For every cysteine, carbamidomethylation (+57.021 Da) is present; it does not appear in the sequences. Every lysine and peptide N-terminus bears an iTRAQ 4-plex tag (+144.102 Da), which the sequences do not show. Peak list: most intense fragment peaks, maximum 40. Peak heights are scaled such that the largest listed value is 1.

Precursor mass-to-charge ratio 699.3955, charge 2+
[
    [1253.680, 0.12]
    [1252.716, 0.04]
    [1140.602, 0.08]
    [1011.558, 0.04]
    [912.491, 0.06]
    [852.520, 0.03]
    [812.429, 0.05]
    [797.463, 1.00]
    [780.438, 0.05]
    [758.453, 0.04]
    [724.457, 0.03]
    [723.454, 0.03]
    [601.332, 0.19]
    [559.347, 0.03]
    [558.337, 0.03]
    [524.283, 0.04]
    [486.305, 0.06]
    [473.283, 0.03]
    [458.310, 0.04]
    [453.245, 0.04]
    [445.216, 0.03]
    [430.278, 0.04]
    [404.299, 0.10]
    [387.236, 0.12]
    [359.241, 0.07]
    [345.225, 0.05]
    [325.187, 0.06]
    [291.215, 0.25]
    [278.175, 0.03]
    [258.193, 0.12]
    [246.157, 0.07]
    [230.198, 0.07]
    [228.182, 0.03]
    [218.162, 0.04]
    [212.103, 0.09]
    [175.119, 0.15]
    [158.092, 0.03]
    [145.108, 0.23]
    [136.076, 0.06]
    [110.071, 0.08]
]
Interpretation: LEVDPNIQAVR
Match probability: 99%
Mass error: -2.3 ppm
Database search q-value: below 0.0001
Taxon: Mus musculus
Identified fragments: intact tag (145.108) | y1-NH3+ (158.092) | y1+ (175.119) | internal PN (212.103) | a1+ (230.198) | b1+ (258.193) | internal PNI (325.187) | y3+ (345.225) | a2+ (359.241) | b2+ (387.236) | internal PNIQ (453.245) | a3+ (458.310) | y4+ (473.283) | b3+ (486.305) | internal PNIQA (524.283) | b4+ (601.332) | y7-NH3+ (780.438) | y7+ (797.463) | b6+ (812.429) | y8+ (912.491) | y9+ (1011.558) | y10+ (1140.602)

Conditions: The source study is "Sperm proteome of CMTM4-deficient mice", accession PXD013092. Derived from Mus musculus. Experimental condition: material: sperm; itraq mix: Cmtm4 knockout and wild type. Peptides were produced with trypsin as the protease. Which instrument? Q Exactive.